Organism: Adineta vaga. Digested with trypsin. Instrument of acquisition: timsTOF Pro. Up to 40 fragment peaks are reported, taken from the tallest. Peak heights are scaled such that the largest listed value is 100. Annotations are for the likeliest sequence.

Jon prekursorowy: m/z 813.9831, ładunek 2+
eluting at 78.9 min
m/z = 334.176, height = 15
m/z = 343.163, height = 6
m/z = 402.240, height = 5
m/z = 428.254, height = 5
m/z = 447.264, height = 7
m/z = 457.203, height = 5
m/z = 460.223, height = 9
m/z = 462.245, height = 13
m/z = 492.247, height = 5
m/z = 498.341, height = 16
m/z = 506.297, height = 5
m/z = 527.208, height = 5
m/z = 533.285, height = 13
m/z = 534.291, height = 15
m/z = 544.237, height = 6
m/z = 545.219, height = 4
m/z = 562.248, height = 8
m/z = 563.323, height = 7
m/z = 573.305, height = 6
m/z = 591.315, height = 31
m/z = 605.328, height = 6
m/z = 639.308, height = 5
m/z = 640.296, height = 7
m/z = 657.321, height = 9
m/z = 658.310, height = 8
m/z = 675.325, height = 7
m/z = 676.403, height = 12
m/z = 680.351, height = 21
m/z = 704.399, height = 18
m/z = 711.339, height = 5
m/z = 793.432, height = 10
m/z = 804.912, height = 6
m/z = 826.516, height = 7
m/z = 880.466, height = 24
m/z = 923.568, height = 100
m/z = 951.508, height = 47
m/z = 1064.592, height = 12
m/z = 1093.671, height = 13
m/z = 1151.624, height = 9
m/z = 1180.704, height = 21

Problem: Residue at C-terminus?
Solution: Arginine (R).

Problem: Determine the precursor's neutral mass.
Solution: That works out to 1625.952 Da: (m/z − 1.00728) × 2.

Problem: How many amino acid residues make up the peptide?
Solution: 15 amino acid residues.

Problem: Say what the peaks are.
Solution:
* 498.34 = y4
* 826.52 = y7 +NTI
* 923.57 = y8 +P
* 1093.67 = y10 +GL
* 1180.70 = y11 +S
* 334.18 = b3 +VAY
* 447.26 = b4 +I
* 534.29 = b5 +S
* 591.32 = b6 +G
* 704.40 = b7 +L
* 573.31 = b6-H2O
* 506.30 = a5
* 563.32 = a6
* 676.40 = a7

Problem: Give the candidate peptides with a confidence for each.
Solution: VAYISGLPNTIPIIR (almost certain, 99%)
Likely interfering peptide: ATSTNSIASIFAWTR, 2+, precursor 813.42. Ions: y3 462.25, y4 533.29, b6 562.25, y5 680.35, y6 793.43, y7 880.47, y8 951.51, y9 1064.59, y10 1151.62